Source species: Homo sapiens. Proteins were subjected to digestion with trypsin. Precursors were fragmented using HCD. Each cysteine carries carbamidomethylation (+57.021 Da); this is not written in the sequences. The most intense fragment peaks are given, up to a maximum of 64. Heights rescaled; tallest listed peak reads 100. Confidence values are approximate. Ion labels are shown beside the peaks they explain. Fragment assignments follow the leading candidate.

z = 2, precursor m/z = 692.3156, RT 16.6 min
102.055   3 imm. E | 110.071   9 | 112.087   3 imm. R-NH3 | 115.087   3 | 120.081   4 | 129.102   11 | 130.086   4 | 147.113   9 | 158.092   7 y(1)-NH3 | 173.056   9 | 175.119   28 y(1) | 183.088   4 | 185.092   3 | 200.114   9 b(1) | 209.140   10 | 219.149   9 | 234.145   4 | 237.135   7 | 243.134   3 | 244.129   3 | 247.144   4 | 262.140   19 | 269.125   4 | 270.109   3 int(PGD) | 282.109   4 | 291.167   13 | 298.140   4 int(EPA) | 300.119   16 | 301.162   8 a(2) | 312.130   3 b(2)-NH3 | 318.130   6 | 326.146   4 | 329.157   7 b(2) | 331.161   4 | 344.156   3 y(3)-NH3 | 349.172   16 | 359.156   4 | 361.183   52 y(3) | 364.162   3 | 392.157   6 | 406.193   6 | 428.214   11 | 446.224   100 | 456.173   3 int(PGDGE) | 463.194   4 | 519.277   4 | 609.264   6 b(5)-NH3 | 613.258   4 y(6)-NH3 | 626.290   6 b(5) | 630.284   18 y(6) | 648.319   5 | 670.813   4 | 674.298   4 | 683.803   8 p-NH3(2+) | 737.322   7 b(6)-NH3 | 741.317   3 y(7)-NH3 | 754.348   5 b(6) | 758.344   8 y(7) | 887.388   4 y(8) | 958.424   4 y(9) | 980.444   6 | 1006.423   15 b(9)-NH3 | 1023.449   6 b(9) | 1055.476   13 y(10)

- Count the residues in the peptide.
  12 residues long.

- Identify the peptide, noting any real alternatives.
  (carb)-REPAEQPGDGER
Conf.: firm
Lower-ranked matches: -

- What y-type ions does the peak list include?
  y1, y3, y6, y7, y8, y9 and y10.

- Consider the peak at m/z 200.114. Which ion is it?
  The peak at m/z 200.114 comes from b(1), that is, the first residue (R), charge 1+.